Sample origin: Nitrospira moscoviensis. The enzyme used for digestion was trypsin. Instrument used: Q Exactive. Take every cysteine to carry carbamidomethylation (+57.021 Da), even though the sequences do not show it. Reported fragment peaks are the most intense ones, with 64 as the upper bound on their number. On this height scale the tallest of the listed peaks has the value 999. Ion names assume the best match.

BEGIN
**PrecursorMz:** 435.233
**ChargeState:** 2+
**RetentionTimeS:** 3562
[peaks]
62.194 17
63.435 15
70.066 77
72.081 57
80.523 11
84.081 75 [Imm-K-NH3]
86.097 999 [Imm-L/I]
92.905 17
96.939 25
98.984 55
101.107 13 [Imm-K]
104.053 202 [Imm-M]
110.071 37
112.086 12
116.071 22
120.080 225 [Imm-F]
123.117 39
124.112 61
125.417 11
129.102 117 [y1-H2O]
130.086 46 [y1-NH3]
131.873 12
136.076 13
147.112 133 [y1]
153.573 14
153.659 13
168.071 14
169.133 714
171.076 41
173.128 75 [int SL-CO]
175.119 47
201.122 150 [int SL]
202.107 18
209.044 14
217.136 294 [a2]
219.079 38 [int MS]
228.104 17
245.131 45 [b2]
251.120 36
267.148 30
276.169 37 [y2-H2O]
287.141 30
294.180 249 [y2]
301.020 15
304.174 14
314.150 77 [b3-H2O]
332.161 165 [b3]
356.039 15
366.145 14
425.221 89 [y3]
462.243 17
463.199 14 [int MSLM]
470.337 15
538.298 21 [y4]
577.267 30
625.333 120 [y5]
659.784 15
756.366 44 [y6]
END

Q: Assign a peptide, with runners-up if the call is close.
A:
- LMSLMFK (0.99)